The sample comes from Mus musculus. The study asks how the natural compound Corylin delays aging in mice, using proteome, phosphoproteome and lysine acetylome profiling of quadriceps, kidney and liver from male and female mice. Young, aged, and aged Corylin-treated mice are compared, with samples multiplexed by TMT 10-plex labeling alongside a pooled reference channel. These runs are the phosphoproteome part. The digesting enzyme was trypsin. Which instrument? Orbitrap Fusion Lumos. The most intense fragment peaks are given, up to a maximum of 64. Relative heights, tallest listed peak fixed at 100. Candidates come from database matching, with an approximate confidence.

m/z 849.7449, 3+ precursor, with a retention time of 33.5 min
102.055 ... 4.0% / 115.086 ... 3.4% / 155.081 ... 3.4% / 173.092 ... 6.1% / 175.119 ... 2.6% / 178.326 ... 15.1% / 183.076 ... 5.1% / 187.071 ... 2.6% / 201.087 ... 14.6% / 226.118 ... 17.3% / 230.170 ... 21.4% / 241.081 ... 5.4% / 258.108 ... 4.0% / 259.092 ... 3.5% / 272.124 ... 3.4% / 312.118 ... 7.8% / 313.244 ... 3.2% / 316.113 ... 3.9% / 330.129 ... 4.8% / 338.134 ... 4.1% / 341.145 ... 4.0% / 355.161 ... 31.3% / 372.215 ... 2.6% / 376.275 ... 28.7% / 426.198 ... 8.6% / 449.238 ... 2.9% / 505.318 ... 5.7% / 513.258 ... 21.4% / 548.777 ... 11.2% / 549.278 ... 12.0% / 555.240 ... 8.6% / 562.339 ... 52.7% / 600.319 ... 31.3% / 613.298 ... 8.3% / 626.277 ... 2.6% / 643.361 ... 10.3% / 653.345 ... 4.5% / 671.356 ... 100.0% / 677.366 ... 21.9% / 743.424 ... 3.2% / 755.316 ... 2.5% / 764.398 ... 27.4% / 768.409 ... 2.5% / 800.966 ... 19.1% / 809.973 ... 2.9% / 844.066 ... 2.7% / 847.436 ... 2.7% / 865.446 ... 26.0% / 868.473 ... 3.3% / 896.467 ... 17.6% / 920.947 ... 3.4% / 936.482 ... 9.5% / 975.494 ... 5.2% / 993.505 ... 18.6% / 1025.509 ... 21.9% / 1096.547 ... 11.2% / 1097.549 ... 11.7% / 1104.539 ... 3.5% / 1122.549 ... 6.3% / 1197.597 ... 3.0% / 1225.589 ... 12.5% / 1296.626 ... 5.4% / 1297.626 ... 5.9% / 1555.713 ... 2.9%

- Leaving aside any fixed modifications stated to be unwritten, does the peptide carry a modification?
  Yes. Modification list: a TMT 6/10/11-plex tag on the N-terminus and a TMT 6/10/11-plex tag on K21.

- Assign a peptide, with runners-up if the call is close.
  (+229.16)-GPSEAPQEAEAEEGATSDGEK(+229.16)
ID confidence: confident, 99%
Runners-up: n/a

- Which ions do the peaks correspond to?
  * 376.275 = y1
* 505.318 = y2
* 562.339 = y3
* 677.366 = y4
* 764.398 = y5
* 865.446 = y6
* 936.482 = y7
* 993.505 = y8
* 1122.549 = y9
* 600.319 = b4
* 671.356 = b5
* 768.409 = b6
* 896.467 = b7
* 1025.509 = b8
* 1096.547 = b9
* 1225.589 = b10
* 1296.626 = b11
* 847.436 = y6-18
* 975.494 = y8-18
* 1104.539 = y9-18
* 653.345 = b5-18
* 643.361 = a5
* 868.473 = a7
* 1197.597 = a10
* 844.066 = precursor-17^3
* 155.081 = AT-18 internal
* 173.092 = AT internal
* 183.076 = EA-18 internal
* 187.071 = EG internal
* 201.087 = EA internal
* 226.118 = PQ internal
* 241.081 = EE-18 internal
* 258.108 = QE internal
* 259.092 = EE internal
* 272.124 = AEA internal
* 312.118 = EAE-18 internal
* 316.113 = EEG internal
* 330.129 = EAE internal
* 355.161 = PQE internal
* 426.198 = EAPQ internal
* 555.240 = PQEAE internal
* 626.277 = PQEAEA internal
* 102.055 = Imm-E
* 230.170 = cleaved tag
* 1097.549 = b9 iso1
* 1297.626 = b11 iso1

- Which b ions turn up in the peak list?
  b4, b5, b6, b7, b8, b9, b10 and b11.